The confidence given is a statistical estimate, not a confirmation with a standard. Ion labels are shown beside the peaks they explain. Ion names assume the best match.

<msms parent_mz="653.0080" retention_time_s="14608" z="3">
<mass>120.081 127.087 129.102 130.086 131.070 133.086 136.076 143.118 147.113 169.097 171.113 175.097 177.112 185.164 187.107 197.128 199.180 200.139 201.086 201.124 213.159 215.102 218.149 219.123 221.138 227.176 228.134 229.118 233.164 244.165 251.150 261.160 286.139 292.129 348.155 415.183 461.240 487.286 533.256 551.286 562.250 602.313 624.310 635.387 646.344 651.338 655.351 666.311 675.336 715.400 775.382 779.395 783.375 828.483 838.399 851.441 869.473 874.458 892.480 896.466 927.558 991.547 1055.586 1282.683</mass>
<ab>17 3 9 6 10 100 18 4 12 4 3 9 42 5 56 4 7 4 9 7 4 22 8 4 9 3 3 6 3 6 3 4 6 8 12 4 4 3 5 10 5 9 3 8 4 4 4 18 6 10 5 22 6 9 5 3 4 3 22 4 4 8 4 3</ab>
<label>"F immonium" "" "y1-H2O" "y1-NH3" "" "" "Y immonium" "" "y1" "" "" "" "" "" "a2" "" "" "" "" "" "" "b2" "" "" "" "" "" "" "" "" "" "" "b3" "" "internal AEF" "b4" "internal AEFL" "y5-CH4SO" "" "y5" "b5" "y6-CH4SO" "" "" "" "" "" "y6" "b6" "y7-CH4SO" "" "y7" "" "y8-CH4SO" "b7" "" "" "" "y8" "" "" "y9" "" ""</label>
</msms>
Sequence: DVAEFLYQVLIDSM[+15.9949]GLK
Probability correct: 0.99
Competing matches: none
Mods: oxidation on M14 | Calculated mass: 1955.9914 Da | Error: +5.5 ppm | Intensity explained: 47% | Bond coverage: 12 of 16 | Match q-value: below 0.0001 | Source protein: Signal recognition particle receptor subunit beta (SRPRB, Q9Y5M8) | Organism: Homo sapiens | Observed mass: 1956.002 Da | Residues the ladder does not order: D1-V2, S13-L16

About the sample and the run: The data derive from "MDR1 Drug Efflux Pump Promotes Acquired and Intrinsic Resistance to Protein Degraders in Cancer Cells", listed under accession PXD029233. The sample analysed here came from Homo sapiens. Conditions of this sample: strain: SUM159; material: cancer cells; resistance: MZ1-resistant; extract: total proteome. Proteolytic enzyme: trypsin. Precursor fragmentation: HCD.